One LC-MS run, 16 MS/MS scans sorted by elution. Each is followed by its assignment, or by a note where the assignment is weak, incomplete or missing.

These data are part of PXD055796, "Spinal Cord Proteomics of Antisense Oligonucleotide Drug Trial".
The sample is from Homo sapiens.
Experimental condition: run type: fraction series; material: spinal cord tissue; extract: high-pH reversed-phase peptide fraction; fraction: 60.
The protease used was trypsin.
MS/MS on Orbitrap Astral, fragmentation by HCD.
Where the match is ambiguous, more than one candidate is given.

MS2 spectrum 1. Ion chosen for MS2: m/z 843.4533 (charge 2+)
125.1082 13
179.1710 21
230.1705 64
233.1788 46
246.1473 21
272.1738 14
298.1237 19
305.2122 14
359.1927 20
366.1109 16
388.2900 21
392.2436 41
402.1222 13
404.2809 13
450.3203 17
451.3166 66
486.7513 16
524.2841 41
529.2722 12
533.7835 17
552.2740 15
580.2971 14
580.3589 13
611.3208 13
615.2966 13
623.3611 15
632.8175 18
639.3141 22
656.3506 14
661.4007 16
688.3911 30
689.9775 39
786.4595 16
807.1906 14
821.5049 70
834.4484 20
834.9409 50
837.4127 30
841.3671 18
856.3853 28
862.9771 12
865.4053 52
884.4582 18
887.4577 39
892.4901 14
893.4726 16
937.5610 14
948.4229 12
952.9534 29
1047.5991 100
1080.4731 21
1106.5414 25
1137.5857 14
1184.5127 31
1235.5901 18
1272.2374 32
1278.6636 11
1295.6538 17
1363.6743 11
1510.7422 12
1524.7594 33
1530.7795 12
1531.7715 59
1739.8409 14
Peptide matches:
1. [+304.2071]-SC[+57.0215]SPELQQ[+0.9840]K[+304.2071] (near certain)
Modifications: a TMTpro tag on the N-terminus, carbamidomethylation on C2, deamidation on Q8 and a TMTpro tag on K9 | Molecular formula: C59[13C]14H122N14[15N]4O24S | Theoretical neutral mass: 1684.8951 Da | Error: -1.8 ppm | Backbone bonds with an ion: 6 of 8 | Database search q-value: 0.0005
Peak annotations: [(1047.5991, "y6"), (821.5049, "y4"), (451.3166, "y1"), (865.4053, "b5"), (834.9409, "prec-NH3(2+)"), (524.2841, "a2"), (392.2436, "b1"), (837.4127, "a5"), (1106.5414, "b7"), (639.3141, "b3"), (834.4484, "prec-H2O(2+)"), (1235.5901, "b8"), (552.2740, "b2"), (305.2122, "whole tag"), (611.3208, "a3"), (580.3589, "y2")]

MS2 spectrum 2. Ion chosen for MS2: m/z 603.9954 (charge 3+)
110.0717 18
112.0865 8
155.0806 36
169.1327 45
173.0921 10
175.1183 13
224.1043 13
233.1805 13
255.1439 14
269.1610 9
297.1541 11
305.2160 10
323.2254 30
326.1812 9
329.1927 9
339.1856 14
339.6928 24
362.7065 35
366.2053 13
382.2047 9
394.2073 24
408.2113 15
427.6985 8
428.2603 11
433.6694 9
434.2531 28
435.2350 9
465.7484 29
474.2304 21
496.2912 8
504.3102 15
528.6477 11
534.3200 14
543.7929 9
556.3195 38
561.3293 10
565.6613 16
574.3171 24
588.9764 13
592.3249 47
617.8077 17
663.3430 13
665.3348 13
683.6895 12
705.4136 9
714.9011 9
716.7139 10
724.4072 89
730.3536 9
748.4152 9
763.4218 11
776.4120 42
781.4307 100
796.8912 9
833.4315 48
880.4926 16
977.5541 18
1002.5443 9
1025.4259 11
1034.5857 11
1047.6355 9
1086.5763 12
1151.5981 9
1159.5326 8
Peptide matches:
1. [+304.2071]-ETGPSGPVGPAGAVGPR (near certain)
Modifications: a TMTpro tag on the N-terminus | Molecular formula: C72[13C]7H129N21[15N]2O25 | Theoretical neutral mass: 1808.9706 Da | Error: -3.4 ppm | Backbone bonds with an ion: 11 of 16 | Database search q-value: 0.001 | Peptide ends: one end was not made by the enzyme
Peak annotations: [(781.4307, "y9"), (724.4072, "y8"), (833.4315, "b6"), (592.3249, "b3"), (776.4120, "b5"), (556.3195, "y6"), (155.0806, "int(GP)"), (362.7065, "y8(2+)"), (434.2531, "b1"), (574.3171, "b3-H2O"), (977.5541, "y11"), (880.4926, "y10"), (255.1439, "y2-NH3"), (175.1183, "y1"), (1086.5763, "b9"), (1034.5857, "y12"), (297.1541, "int(PAGA)"), (428.2603, "y4"), (305.2160, "whole tag"), (329.1927, "y3"), (748.4152, "a5"), (112.0865, "immonium R-NH3")]

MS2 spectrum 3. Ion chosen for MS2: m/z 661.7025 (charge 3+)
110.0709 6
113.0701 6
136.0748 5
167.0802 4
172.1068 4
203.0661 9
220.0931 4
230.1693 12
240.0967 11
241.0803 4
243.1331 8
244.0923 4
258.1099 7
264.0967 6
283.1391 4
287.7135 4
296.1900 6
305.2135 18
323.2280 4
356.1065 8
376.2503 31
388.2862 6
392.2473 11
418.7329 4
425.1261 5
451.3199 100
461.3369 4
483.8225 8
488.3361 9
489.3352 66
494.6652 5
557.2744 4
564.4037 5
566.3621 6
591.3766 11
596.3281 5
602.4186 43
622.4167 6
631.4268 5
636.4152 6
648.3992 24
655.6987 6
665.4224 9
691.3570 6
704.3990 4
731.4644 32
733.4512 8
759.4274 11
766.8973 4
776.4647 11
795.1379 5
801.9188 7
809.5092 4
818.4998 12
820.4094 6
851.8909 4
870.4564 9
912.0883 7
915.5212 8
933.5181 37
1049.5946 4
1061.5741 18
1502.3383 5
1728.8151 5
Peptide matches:
1. [+304.2071]-AIIESDQEQGR[+0.9840]K[+304.2071] (very likely)
Modifications: a TMTpro tag on the N-terminus, citrullination on R11 and a TMTpro tag on K12 | Molecular formula: C72[13C]14H145N19[15N]4O29 | Theoretical neutral mass: 1982.0930 Da | Error: -3.7 ppm | Backbone bonds with an ion: 9 of 11 | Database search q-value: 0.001
Peak annotations: [(451.3199, "y1"), (489.3352, "b2"), (602.4186, "b3"), (933.5181, "b6"), (731.4644, "b4"), (376.2503, "b1"), (648.3992, "y3-NH3"), (305.2135, "whole tag"), (1061.5741, "b7"), (818.4998, "b5"), (776.4647, "y4-NH3"), (240.0967, "int(QE-H2O)"), (591.3766, "y2-NH3"), (203.0661, "int(SD)"), (665.4224, "y3"), (915.5212, "b6-H2O"), (243.1331, "int(IE)"), (258.1099, "int(QE)"), (296.1900, "y2-NH3(2+)"), (655.6987, "prec-H2O(3+)"), (691.3570, "y9(2+)"), (766.8973, "b11(2+)"), (461.3369, "a2"), (244.0923, "int(DQ)")]

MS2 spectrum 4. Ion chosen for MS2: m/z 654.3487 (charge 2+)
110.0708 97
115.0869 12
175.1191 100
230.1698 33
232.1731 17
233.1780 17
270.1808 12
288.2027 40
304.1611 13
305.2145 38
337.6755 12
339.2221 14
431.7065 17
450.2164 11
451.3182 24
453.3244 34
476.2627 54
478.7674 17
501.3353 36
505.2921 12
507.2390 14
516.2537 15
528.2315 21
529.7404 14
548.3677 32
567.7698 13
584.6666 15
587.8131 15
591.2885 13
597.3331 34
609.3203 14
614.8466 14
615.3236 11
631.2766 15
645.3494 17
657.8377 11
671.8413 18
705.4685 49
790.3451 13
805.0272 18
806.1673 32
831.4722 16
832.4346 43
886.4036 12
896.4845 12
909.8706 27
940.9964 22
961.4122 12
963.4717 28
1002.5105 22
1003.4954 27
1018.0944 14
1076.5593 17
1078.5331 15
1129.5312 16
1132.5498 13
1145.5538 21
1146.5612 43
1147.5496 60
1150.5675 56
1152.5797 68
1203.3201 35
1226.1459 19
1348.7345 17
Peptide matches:
1. [+304.2071]-PVSEDMLGR (near certain)
Modifications: a TMTpro tag on the N-terminus | Molecular formula: C49[13C]7H95N13[15N]2O18S | Theoretical neutral mass: 1306.6876 Da | Error: -3.6 ppm | Backbone bonds with an ion: 6 of 8 | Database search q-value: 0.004 | Peptide ends: one end was not made by the enzyme
Peak annotations: [(175.1191, "y1"), (476.2627, "y4"), (832.4346, "b5"), (305.2145, "whole tag"), (501.3353, "b2"), (963.4717, "b6"), (1076.5593, "b7"), (645.3494, "prec-H2O(2+)"), (591.2885, "y5"), (790.3451, "y7-NH3")]

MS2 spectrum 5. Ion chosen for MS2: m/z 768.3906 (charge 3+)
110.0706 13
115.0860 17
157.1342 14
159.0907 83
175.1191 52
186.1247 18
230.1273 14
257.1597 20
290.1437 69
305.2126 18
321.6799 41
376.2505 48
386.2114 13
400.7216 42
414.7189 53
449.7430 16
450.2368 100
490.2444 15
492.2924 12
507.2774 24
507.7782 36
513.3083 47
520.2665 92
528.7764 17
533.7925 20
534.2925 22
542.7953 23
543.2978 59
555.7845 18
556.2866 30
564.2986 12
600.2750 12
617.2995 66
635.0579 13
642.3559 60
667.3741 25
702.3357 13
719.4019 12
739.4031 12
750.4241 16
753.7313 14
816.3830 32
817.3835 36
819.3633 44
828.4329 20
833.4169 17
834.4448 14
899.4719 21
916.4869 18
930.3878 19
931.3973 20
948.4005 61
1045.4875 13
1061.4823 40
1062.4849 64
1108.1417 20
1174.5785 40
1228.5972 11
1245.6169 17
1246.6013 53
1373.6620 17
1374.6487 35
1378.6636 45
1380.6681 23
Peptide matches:
1. [+304.2071]-AHEWARAIIESDQEQGR isolated at M+3 (very likely)
Modifications: a TMTpro tag on the N-terminus | Molecular formula: C92[13C]7H155N29[15N]2O32 | Theoretical neutral mass: 2299.1630 Da | Backbone bonds with an ion: 12 of 16 | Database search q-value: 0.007
Peak annotations: [(450.2368, "b5(2+)"), (159.0907, "immonium W"), (617.2995, "y5"), (1062.4849, "y9 iso1"), (948.4005, "y8"), (642.3559, "b3"), (414.7189, "b4(2+)"), (175.1191, "y1"), (376.2505, "b1"), (513.3083, "b2"), (819.3633, "y7"), (321.6799, "b3(2+)"), (1061.4823, "y9"), (1174.5785, "y10"), (899.4719, "b5"), (257.1597, "b2(2+)"), (828.4329, "b4"), (931.3973, "y8-H2O iso1"), (930.3878, "y8-H2O"), (305.2126, "whole tag"), (1245.6169, "y11"), (110.0706, "immonium H"), (600.2750, "y5-NH3"), (1228.5972, "y11-NH3")]

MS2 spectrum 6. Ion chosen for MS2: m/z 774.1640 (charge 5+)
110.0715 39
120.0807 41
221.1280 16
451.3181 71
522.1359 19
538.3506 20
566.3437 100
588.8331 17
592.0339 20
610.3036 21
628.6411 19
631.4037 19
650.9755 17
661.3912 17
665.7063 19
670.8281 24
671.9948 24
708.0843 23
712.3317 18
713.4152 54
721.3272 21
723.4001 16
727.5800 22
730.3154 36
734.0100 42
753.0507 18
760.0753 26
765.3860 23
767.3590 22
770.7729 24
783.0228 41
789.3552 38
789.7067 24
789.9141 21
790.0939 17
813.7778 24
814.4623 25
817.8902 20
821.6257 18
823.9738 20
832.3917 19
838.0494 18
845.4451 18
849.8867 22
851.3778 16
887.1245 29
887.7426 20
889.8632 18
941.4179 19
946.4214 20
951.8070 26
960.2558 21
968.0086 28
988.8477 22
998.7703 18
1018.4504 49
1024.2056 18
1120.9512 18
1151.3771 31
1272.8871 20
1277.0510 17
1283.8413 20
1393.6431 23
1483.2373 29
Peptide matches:
1. [+304.2071]-M[+15.9949]TVAHMWFDNQIHEADTTEDQSGTSFDK[+304.2071] isolated at M+1 (toss-up)
Peak annotations: [(566.3437, "y2"), (451.3181, "y1"), (713.4152, "y3"), (120.0807, "immonium F"), (110.0715, "immonium H"), (832.3917, "b11-H2O(2+)"), (723.4001, "b4")]

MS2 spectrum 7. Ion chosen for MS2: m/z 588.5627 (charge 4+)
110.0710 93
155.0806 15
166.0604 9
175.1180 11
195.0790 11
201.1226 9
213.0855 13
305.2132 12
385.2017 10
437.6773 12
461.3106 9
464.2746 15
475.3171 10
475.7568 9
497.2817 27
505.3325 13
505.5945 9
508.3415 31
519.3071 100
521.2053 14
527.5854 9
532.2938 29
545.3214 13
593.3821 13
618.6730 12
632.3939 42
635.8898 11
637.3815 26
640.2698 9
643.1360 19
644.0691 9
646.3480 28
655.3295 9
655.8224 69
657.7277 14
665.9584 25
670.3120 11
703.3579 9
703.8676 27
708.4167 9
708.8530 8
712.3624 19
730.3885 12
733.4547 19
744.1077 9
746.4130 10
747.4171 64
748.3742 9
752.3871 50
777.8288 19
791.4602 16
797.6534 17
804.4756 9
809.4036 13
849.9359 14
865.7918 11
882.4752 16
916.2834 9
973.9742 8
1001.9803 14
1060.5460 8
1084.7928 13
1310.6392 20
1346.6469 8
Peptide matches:
1. [+304.2071]-VDIDTPDIDIHGPEGK[+304.2071] + a sodium ion in place of a proton (+21.982 Da) (site open) (very likely)
Peak annotations: [(519.3071, "b2"), (110.0710, "immonium H"), (747.4171, "b4"), (752.3871, "y11(2+)"), (632.3939, "b3"), (508.3415, "y2"), (646.3480, "y9(2+)"), (703.8676, "y10(2+)"), (637.3815, "y3"), (1310.6392, "b9"), (791.4602, "y5"), (155.0806, "int(GP)"), (809.4036, "b12(2+)"), (213.0855, "int(PD)"), (305.2132, "whole tag"), (1060.5460, "b7")]

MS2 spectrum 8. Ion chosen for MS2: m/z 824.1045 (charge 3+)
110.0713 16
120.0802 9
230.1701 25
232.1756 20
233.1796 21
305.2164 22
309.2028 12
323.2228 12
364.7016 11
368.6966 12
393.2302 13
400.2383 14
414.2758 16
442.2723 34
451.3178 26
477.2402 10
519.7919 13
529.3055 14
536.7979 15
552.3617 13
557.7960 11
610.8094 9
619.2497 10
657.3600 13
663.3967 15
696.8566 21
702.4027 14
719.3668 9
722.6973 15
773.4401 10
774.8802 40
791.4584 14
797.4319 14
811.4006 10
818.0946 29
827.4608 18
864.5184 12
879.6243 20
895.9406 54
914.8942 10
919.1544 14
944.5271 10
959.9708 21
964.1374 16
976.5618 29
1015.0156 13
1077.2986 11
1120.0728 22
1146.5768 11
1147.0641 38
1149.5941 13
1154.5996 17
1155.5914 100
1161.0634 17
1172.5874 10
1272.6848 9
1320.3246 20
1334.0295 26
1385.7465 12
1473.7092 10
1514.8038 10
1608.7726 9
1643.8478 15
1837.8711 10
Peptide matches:
1. [+304.2071]-HSQAVEELAEQLEQTK[+304.2071] with a sodium ion in place of a proton (+21.982 Da); the site is not settled (very likely)
Peak annotations: [(895.9406, "b13(2+)"), (442.2723, "b1"), (818.0946, "prec-H2O(3+)"), (451.3178, "y1"), (959.9708, "b14(2+)"), (827.4608, "b5"), (110.0713, "immonium H"), (414.2758, "a1"), (1643.8478, "y11"), (663.3967, "y3-NH3"), (536.7979, "y6(2+)"), (529.3055, "b2"), (552.3617, "y2"), (1015.0156, "y15(2+)"), (657.3600, "b3"), (1385.7465, "y9"), (364.7016, "b4(2+)"), (944.5271, "y5"), (1514.8038, "y10"), (1272.6848, "y8")]

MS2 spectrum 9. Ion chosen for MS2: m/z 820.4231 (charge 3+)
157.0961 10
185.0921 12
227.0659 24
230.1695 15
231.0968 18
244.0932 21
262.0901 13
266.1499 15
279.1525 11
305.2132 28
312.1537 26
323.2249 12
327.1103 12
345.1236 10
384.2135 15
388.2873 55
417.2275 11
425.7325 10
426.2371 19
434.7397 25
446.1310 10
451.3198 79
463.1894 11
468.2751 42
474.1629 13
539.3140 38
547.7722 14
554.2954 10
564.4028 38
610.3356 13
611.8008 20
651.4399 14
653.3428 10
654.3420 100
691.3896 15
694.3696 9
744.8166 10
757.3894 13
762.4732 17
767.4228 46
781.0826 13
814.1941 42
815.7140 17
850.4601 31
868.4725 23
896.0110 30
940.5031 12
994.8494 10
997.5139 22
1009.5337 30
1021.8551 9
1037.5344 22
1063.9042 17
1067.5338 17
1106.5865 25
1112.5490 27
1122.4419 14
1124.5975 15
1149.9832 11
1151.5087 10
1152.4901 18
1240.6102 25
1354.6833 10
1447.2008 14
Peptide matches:
1. [+304.2071]-YADLTEDQLPS[-18.0106]C[+57.0215]ESLK[+304.2071] (likely)
2. [+304.2071]-YADLTEDQLPSC[+57.0215]E[-18.0106]SLK[+304.2071] (long shot)
Too few site-determining ions to place the modification firmly.
Peak annotations for the leading candidate: [(654.3420, "b3"), (451.3198, "y1"), (767.4228, "b4"), (468.2751, "b1"), (539.3140, "b2"), (564.4028, "y2"), (850.4601, "b5-H2O"), (1009.5337, "y6"), (305.2132, "whole tag"), (1112.5490, "b7"), (1106.5865, "y7"), (1240.6102, "b8"), (868.4725, "b5"), (997.5139, "b6"), (244.0932, "int(DQ)"), (231.0968, "int(TE)"), (762.4732, "y4-H2O"), (651.4399, "y3"), (610.3356, "y8(2+)"), (327.1103, "int(PS[-18.0106]C[+57.0215])"), (940.5031, "y5"), (446.1310, "int(S[-18.0106]C[+57.0215]ES)")]

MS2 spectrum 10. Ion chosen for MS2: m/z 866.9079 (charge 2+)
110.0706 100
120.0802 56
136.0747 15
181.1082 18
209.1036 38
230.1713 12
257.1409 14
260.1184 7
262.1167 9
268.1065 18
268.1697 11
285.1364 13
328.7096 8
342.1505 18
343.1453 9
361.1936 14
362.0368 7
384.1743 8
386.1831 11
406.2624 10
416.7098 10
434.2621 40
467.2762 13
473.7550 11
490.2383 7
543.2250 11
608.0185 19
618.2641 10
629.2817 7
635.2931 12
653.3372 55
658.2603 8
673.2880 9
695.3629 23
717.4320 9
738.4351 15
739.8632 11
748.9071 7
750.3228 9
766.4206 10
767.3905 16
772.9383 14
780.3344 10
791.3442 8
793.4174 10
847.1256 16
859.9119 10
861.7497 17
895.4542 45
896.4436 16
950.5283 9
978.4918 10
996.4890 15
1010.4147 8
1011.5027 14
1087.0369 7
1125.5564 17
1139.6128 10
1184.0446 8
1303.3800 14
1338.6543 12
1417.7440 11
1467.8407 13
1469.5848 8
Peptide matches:
1. [+304.2071]-EFNAETFTFHAD (toss-up)
Peak annotations: [(110.0706, "immonium H"), (120.0802, "immonium F"), (895.4542, "b5"), (434.2621, "b1"), (695.3629, "b3"), (1125.5564, "b7-H2O"), (996.4890, "b6"), (386.1831, "int(TFH)"), (406.2624, "a1"), (766.4206, "b4"), (978.4918, "b6-H2O")]

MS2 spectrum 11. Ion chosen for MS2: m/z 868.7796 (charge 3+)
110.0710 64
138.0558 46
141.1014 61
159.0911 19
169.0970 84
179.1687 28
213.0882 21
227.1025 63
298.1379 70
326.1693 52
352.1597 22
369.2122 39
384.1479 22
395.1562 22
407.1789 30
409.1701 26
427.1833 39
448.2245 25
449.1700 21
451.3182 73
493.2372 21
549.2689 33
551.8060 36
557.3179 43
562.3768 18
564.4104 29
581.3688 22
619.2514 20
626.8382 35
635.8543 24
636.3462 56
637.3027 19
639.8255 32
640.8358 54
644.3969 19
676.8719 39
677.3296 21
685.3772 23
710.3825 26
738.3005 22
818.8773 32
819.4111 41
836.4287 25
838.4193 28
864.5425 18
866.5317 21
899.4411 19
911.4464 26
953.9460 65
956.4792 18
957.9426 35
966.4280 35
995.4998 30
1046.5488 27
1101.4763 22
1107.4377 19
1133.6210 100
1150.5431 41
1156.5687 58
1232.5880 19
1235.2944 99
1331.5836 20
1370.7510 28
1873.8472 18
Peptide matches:
1. APEVNLNAPDVDVHGPDWNLK[+304.2071] (very likely)
Modifications: a TMTpro tag on K21 | Molecular formula: C110[13C]7H179N29[15N]2O36 | Theoretical neutral mass: 2603.3305 Da | Error: -5.2 ppm | Backbone bonds with an ion: 8 of 20 | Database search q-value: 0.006
Peak annotations: [(1133.6210, "y7"), (169.0970, "b2"), (451.3182, "y1"), (298.1379, "b3"), (110.0710, "immonium H"), (141.1014, "a2"), (326.1693, "int(PEV)"), (676.8719, "y9-NH3(2+)"), (427.1833, "int(PDVD)"), (626.8382, "y8-H2O(2+)"), (564.4104, "y2"), (635.8543, "y8(2+)"), (685.3772, "y9(2+)"), (352.1597, "int(DVH)"), (493.2372, "b5-H2O"), (159.0911, "immonium W"), (864.5425, "y4")]

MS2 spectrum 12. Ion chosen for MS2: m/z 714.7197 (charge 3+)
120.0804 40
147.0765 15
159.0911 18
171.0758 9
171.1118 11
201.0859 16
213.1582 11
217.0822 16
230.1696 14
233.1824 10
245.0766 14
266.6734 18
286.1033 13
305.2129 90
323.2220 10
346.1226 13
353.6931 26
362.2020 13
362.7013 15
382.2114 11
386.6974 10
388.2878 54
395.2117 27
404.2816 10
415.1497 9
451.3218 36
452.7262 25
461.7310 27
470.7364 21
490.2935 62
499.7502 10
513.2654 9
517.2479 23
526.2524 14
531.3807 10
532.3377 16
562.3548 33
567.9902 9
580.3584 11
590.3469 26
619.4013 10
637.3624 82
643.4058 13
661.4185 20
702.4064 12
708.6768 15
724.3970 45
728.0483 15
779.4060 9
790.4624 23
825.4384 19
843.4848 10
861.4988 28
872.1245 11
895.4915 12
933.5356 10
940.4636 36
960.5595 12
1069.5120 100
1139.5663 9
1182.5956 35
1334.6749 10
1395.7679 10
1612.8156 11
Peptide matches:
1. [+304.2071]-GQFSTDELVAEVE[-18.0106]K[+304.2071] (likely)
Peak annotations: [(1069.5120, "b7"), (305.2129, "whole tag"), (637.3624, "b3"), (490.2935, "b2"), (724.3970, "b4"), (120.0804, "immonium F"), (451.3218, "y1"), (940.4636, "b6"), (1182.5956, "b8"), (562.3548, "y2"), (861.4988, "y5"), (790.4624, "y4"), (661.4185, "y3"), (825.4384, "b5"), (201.0859, "int(AE)"), (217.0822, "int(TD)"), (245.0766, "int(DE)"), (346.1226, "int(TDE)"), (643.4058, "y3-H2O"), (960.5595, "y6"), (171.1118, "int(VA)"), (213.1582, "int(LV)"), (1334.6749, "b10-H2O"), (843.4848, "y5-H2O")]

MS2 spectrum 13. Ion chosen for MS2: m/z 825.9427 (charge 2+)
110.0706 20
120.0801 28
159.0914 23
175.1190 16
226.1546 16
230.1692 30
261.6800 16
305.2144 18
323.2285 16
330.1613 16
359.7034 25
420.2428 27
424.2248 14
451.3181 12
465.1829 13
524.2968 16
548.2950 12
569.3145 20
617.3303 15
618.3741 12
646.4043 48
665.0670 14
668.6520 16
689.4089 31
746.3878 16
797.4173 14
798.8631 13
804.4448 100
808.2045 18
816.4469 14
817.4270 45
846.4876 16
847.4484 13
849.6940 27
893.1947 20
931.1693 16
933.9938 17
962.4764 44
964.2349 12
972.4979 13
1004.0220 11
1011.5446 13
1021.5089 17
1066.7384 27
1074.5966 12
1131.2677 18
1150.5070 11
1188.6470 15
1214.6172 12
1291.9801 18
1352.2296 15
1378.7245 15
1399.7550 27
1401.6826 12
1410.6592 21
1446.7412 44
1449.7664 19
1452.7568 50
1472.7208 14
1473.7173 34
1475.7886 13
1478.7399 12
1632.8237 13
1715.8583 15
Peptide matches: unidentified

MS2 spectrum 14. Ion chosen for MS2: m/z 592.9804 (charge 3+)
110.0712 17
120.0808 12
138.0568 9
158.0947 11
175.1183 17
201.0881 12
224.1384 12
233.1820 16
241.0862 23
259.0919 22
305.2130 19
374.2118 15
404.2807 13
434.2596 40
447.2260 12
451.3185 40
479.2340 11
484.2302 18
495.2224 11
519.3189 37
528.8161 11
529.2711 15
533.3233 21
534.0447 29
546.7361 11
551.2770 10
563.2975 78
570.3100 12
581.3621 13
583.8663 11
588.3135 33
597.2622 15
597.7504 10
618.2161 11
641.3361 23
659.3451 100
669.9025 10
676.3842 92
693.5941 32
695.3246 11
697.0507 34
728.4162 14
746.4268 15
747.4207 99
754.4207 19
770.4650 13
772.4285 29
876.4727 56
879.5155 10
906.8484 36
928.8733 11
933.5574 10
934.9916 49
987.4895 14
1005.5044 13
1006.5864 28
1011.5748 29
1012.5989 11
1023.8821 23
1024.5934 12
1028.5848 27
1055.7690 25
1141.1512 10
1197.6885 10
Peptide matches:
1. [+304.2071]-EELAEELASSLS[-18.0106]GR (long shot)
2. [+304.2071]-EELAEELASS[-18.0106]LSGR (long shot)
3. [+304.2071]-EELAEELAS[-18.0106]SLSGR (long shot)
Too few site-determining ions to place the modification firmly.
Peak annotations for the leading candidate: [(659.3451, "y7"), (747.4207, "b4"), (676.3842, "b3"), (563.2975, "b2"), (876.4727, "b5"), (434.2596, "b1"), (588.3135, "y6"), (772.4285, "y8"), (641.3361, "y7-H2O"), (259.0919, "int(EE)"), (754.4207, "y8-H2O"), (305.2130, "whole tag"), (175.1183, "y1"), (987.4895, "b6-H2O"), (1005.5044, "b6"), (201.0881, "int(AE)"), (158.0947, "y1-NH3"), (551.2770, "y11(2+)")]

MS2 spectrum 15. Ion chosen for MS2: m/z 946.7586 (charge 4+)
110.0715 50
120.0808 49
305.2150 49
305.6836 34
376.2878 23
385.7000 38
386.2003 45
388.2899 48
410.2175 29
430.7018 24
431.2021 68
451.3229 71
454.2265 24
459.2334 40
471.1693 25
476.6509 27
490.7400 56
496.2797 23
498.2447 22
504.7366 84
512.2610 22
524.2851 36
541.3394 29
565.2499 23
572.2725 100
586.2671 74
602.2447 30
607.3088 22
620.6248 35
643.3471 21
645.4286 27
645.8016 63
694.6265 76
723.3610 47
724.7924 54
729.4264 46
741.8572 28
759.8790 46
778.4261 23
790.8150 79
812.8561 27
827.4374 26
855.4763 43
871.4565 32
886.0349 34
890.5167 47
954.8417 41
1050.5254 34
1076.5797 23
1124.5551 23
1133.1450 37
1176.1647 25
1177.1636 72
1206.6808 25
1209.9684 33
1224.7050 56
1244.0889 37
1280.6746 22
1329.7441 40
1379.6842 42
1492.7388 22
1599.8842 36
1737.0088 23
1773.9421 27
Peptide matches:
1. [+304.2071]-VHC[+57.0215]C[+57.0215]FYFISPFGHGLK[+304.2071]PLDVAFMK[+304.2071] isolated at M+1 (very likely)
Modifications: a TMTpro tag on the N-terminus, carbamidomethylation on C3, carbamidomethylation on C4, a TMTpro tag on K16 and a TMTpro tag on K24 | Molecular formula: C160[13C]21H271N35[15N]6O40S3 | Theoretical neutral mass: 3782.0121 Da | Backbone bonds with an ion: 8 of 23 | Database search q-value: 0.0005
Peak annotations: [(504.7366, "b5(2+)"), (586.2671, "b6(2+)"), (451.3229, "y1"), (431.2021, "b4(2+)"), (1224.7050, "y8"), (110.0715, "immonium H"), (305.2150, "whole tag"), (120.0808, "immonium F"), (729.4264, "y3"), (1133.1450, "y15(2+)"), (541.3394, "b2"), (471.1693, "int(C[+57.0215]FY)"), (1206.6808, "y8-H2O"), (376.2878, "a1")]

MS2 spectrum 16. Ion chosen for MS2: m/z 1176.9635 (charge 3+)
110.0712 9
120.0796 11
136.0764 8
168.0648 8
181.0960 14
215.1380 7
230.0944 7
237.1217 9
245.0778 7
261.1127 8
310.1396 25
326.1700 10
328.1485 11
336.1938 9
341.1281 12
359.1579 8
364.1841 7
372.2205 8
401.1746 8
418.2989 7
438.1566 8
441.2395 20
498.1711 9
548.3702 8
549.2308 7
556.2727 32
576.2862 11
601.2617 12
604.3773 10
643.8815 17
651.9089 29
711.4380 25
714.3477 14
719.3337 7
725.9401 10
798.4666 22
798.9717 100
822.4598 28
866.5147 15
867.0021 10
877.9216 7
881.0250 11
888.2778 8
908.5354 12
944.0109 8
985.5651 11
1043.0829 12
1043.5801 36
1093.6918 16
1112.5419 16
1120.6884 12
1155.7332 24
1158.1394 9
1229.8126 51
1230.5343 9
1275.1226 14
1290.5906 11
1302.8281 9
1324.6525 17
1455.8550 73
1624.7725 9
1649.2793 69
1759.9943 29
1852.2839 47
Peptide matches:
1. [+304.2071]-GK[+304.2071]YVVFFFYPLDFTFVC[+57.0215]PTEIIAF (very likely)
Modifications: a TMTpro tag on the N-terminus, a TMTpro tag on K2 and carbamidomethylation on C17 | Molecular formula: C164[13C]14H252N28[15N]4O40S | Theoretical neutral mass: 3527.8740 Da | Error: -1.5 ppm | Backbone bonds with an ion: 7 of 23 | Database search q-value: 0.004 | Peptide ends: one end was not made by the enzyme
Peak annotations: [(798.9717, "b8(2+)"), (1759.9943, "b9"), (651.9089, "b6(2+)"), (310.1396, "int(PTE-H2O)"), (1155.7332, "b5"), (1043.0829, "b12(2+)"), (985.5651, "b11(2+)"), (120.0796, "immonium F"), (328.1485, "int(PTE)"), (326.1700, "int(PLD)"), (237.1217, "y2"), (1158.1394, "b14-H2O(2+)"), (136.0764, "immonium Y")]